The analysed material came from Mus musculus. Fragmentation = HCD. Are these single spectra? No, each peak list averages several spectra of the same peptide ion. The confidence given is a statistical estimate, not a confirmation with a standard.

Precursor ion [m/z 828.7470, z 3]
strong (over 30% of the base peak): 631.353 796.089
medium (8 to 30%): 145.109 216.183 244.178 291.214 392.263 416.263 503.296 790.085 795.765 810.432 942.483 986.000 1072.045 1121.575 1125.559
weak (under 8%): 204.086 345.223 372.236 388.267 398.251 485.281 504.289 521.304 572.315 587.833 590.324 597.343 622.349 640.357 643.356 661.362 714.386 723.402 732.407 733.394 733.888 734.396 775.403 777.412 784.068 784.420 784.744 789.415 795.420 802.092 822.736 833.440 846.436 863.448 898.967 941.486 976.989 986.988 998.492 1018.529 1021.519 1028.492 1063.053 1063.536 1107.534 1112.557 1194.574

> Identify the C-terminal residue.
Residue: lysine (K).

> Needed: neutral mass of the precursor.
2483.219 Da, from (m/z − 1.00728) × 3.

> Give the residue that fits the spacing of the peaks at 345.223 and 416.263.
A gap of 71.040 fits alanine (A), residue mass 71.037.

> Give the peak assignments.
y1 (291.214), y2 (392.263), y3 (521.304), y4 (622.349), y5 (723.402), y6 (810.432), y7 (941.486), y8 (1028.492), y9 (1125.559), b1 (244.178), b2 (345.223), b3 (416.263), b4 (503.296), b5 (590.324), b6 (661.362), b7 (732.407), b8 (833.440), y9-H2O (1107.534), y10-H3PO4 (1194.574), y11-H3PO4²⁺ (733.888), y12-H3PO4²⁺ (777.412), y14-H3PO4²⁺ (863.448), y15-H3PO4²⁺ (898.967), y16-H3PO4²⁺ (942.483), y17-H3PO4²⁺ (986.000), y18-H3PO4²⁺ (1021.519), y19-H3PO4²⁺ (1072.045), b3-H2O (398.251), b4-H2O (485.281), b5-H2O (572.315), b6-H2O (643.356), b7-H2O (714.386), b10-H2O²⁺ (587.833), b11-H3PO4²⁺ (631.353), a1 (216.183), a3 (388.267), precursor-H3PO4³⁺ (796.089), precursor-H2O³⁺ (822.736), whole tag (145.109), y11-H3PO4²⁺ M+1 (734.396)

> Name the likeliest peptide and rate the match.
(+144.10)-VTASSAATSK(+144.10)S(+79.97)PSMSTTETK(+144.10) [95%]

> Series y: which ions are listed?
y1, y2, y3, y4, y5, y6, y7, y8 and y9.

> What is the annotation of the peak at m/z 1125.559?
The ion observed at m/z 1125.559 is y9. It represents the last 9 residues (PSMSTTETK), charge 1+.